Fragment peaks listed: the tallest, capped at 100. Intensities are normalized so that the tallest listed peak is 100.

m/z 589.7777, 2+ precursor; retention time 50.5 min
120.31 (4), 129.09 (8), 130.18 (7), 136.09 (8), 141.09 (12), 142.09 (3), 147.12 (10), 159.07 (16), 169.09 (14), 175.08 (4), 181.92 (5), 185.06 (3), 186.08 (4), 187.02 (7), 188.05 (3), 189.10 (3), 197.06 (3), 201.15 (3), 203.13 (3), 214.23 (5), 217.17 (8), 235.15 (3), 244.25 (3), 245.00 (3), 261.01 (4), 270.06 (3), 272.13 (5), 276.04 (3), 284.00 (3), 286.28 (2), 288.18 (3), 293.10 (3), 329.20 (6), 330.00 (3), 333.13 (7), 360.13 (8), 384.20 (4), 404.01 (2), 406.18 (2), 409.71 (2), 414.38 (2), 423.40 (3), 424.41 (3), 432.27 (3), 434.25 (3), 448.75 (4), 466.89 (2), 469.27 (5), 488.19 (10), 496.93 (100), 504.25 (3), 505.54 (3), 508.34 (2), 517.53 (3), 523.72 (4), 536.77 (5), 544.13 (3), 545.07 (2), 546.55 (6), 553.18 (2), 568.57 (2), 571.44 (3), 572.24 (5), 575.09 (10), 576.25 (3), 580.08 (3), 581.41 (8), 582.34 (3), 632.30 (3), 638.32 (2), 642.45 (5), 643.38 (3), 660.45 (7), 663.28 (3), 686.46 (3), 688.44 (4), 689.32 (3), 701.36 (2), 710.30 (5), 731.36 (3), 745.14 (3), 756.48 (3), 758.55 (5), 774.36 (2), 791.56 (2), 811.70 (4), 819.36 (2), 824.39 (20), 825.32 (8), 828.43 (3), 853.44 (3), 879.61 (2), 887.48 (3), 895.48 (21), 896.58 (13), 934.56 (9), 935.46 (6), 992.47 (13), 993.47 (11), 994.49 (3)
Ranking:
1. DAPANEFTWK	very high
PTMs: none
Theoretical neutral mass: 1177.5404 Da
Explained intensity: 40%
Backbone bonds with an ion: 7 of 9
Order not shown by the fragments: D1-A2, E6-F7
Interpreted peaks:
- 147.12: y1
- 333.13: y2
- 434.25: y3
- 710.30: y5
- 824.39: y6
- 895.48: y7
- 992.47: y8
- 496.93: y8^2
- 187.02: b2
- 469.27: b5
- 129.09: y1-18
- 169.09: b2-18
- 828.43: b8-18
- 825.32: y6 iso1
- 896.58: y7 iso1

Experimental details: Proteins were subjected to digestion with trypsin. Acquisition details: instrument Orbitrap Fusion, fragmentation HCD. Low-resolution MS/MS; allow 0.5 m/z on fragment masses.